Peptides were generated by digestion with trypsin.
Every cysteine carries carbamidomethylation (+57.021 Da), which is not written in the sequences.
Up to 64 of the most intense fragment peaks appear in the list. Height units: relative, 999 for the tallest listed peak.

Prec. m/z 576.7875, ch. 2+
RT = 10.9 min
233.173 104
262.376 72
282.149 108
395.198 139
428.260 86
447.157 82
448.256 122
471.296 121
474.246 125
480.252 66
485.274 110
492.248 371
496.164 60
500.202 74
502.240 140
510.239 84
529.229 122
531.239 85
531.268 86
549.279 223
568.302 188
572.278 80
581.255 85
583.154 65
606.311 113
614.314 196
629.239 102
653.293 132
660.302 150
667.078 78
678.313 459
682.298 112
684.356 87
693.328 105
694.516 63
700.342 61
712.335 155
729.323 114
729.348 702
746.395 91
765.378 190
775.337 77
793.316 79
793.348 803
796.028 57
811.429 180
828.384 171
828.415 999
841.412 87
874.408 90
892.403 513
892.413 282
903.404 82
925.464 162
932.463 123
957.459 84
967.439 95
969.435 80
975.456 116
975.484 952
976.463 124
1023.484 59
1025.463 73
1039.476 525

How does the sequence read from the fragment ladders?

Precursor (2+) at m/z 576.7875: neutral mass 1151.560 Da.

y-ion series, C-terminus onward, starting at 19.018 (water plus a proton):
y(n) 395.198: +376.180 = an unresolved gap
y(n) 492.248: +97.050 = P
y(n) 549.279: +57.031 = G
y(n) 678.313: +129.034 = E
y(n) 793.348: +115.035 = D
y(n) 892.413: +99.065 = V
y(n) 1039.476: +147.063 = F
Interval from the last y ion to the full peptide (MH+): 113.09 = L/I

Putting the steps together: LFVDEGP<gap 376.180>. This is not a full sequence. L stands for leucine or isoleucine, which have the same mass.

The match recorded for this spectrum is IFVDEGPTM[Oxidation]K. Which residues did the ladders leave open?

376.180: TM[Oxidation]K, 376.178 by calculation
Total: 1151.553 Da calculated, 1151.560 Da from the precursor.

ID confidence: 99%
Peak labels: 395.198 is y3, 492.248 is y4, 549.279 is y5, 678.313 is y6, 793.348 is y7, 892.413 is y8, 1039.476 is y9, 474.246 is y4-H2O, 485.274 is y5-CH4SO, 531.268 is y5-H2O, 614.314 is y6-CH4SO, 660.302 is y6-H2O, 729.348 is y7-CH4SO, 775.337 is y7-H2O, 828.415 is y8-CH4SO, 874.408 is y8-H2O, 975.484 is y9-CH4SO, 841.412 is b8-H2O